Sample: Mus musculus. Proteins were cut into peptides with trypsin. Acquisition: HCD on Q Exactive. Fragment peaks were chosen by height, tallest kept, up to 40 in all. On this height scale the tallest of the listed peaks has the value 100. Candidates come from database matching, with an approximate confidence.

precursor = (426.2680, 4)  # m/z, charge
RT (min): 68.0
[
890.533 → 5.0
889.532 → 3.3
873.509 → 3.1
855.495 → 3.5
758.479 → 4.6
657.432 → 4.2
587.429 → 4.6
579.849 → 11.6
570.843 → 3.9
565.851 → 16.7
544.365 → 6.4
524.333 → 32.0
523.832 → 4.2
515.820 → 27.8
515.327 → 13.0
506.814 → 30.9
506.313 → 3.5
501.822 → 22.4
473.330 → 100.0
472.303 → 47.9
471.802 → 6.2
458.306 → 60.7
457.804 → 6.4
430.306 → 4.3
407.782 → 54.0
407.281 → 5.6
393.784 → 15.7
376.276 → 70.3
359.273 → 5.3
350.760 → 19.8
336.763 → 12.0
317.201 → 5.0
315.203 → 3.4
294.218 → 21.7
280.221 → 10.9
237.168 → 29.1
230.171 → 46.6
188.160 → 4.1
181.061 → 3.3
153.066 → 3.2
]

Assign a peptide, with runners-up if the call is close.
(tmt)-K(tmt)LNESQAPK(tmt) [99%]

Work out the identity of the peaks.
376.276 y1; 473.330 y2; 237.168 y2++; 544.365 y3; 587.429 b1; 294.218 b1++; 350.760 b2++; 407.782 b3++; 472.303 b4++; 515.820 b5++; 579.849 b6++; 506.814 b5-H2O++; 570.843 b6-H2O++; 230.171 cleaved tag

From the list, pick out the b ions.
b1, b2, b3, b4, b5 and b6.

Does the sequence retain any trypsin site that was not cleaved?
Uncut after K1; total 1.

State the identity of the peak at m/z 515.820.
Peak at m/z 515.820, assigned b5++: the first 5 residues (KLNES), charge 2+.